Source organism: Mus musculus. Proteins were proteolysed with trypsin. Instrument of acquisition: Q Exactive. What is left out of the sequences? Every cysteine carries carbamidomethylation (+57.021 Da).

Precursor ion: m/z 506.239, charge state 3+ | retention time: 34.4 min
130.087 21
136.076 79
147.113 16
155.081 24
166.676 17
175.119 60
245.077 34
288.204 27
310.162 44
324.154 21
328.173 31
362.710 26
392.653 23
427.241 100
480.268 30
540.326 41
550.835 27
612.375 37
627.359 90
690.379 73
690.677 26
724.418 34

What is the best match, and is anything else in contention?
1. QEYDEAGPSIVH[Oxidation]R: good, 90%

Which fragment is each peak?
427.24: y3, 627.36: y5, 136.08: imm. Y, 175.12: y1, 310.16: y2-H2O, 540.33: y4, 724.42: y6, 245.08: internal DE, 328.17: y2, 362.71: y6²⁺, 155.08: internal GP

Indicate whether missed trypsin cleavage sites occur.
Count: 0.

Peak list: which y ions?
y1, y2, y3, y4, y5 and y6.

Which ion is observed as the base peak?
Identity of m/z 427.241: y3 - the last 3 residues (VHR), charge 1+.

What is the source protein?
Actin, alpha skeletal muscle (Acta1, P68134), residues 362 to 374 (not unique: other genes encoding it, 2).